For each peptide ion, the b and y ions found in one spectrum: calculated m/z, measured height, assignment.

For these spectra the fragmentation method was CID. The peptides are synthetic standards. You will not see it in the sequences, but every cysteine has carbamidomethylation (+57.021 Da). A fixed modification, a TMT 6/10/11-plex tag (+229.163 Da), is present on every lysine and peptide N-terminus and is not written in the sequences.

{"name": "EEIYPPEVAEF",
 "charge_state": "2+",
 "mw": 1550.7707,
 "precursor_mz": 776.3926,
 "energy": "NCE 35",
 "m_z": [295.129,359.213,366.166,465.234,488.255,594.277,601.339,691.330,764.403,788.383,861.456,951.446,1087.551,1186.619,1193.573,1257.656],
 "int": [5,2,8,11,2,49,21,4,99,100,5,15,29,28,1,20],
 "assignment": ["y2","b1","y3","y4","b2","y5","b3","y6","b4","y7","b5","y8","b7","b8","y10","b9"]}

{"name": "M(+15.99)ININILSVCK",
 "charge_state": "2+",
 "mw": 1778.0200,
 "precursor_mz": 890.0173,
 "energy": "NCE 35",
 "m_z": [376.276,377.206,474.791,490.290,531.813,536.306,588.355,604.333,635.375,645.376,701.918,717.417,722.407,831.460,835.491,944.544,948.575,1057.628,1062.618,1144.660,1175.702,1243.728,1289.745,1402.829,1403.759],
 "int": [29,11,3,9,4,21,6,10,9,2,12,9,23,20,100,39,7,13,27,6,7,4,14,11,20],
 "assignment": ["y1","b1","y6²⁺","b2","y7²⁺","y2","y8²⁺","b3","y3","y9²⁺","y10²⁺","b4","y4","b5","y5","b6","y6","b7","y7","b8","y8","b9","y9","y10","b10"]}

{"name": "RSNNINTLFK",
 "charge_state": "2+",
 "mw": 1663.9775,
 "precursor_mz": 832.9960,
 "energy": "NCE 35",
 "m_z": [376.276,386.271,473.303,515.286,523.344,571.828,587.346,636.428,640.364,645.362,701.389,737.476,814.473,851.519,928.516,964.603,1029.564,1078.646,1142.648,1192.689,1279.721,1289.716],
 "int": [30,9,5,3,35,100,7,14,1,6,10,18,46,14,12,9,7,6,18,5,21,26],
 "assignment": ["y1","b1","b2","b7²⁺","y2","b8²⁺","b3","y3","y9²⁺","b9²⁺","b4","y4","b5","y5","b6","y6","b7","y7","b8","y8","y9","b9"]}

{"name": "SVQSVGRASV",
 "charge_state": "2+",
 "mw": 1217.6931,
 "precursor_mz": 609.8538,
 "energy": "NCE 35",
 "m_z": [317.202,416.271,432.257,472.280,489.278,507.798,544.329,551.314,588.346,631.361,675.378,730.430,787.451,803.437,902.505],
 "int": [27,27,5,100,18,23,41,64,45,32,27,45,23,36,36],
 "assignment": ["b1","b2","y4","b7²⁺","y5","b8²⁺","b3","b9²⁺","y6","b4","y7","b5","b6","y8","y9"]}